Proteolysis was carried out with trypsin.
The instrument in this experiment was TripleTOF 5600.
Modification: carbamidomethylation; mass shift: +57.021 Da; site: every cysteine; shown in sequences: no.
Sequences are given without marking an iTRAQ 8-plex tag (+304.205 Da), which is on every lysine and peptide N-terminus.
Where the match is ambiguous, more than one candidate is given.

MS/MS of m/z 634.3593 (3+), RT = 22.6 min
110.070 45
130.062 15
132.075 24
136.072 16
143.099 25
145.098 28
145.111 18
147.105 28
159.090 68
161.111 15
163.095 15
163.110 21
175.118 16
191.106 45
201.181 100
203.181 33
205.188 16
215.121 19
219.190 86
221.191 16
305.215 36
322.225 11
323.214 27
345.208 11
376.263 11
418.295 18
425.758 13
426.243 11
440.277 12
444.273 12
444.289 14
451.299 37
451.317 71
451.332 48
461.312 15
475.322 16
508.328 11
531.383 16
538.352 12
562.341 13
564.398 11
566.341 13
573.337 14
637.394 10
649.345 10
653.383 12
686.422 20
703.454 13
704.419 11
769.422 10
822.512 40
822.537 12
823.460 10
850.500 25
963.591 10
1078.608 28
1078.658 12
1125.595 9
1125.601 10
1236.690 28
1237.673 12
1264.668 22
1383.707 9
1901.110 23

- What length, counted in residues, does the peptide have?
  Residues: 10.

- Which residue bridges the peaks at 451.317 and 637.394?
  The step is 186.077; tryptophan (W) has residue mass 186.079 and matches it.

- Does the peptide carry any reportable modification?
  No modifications to list.

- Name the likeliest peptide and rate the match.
  RELFIDGEWK
Certainty: high

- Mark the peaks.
  451.317: y1 | 637.394: y2 | 823.460: y4 | 461.312: b1 | 850.500: b4 | 425.758: b4^2+ | 963.591: b5 | 1078.608: b6 | 1264.668: b8 | 573.337: b2-NH3 | 686.422: b3-NH3 | 822.512: a4 | 1236.690: a8 | 159.090: imm(W)

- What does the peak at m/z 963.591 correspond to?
  m/z 963.591, ion b5, the first 5 residues (RELFI), charge 1+.

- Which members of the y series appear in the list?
  y1, y2 and y4.

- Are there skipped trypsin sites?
  missed=1; after R1.

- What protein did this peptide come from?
  aminobutyraldehyde dehydrogenase (Ahy_B05g076147, A0A444Z2N9), residues 8 to 17 (not unique: other genes encoding it, 1).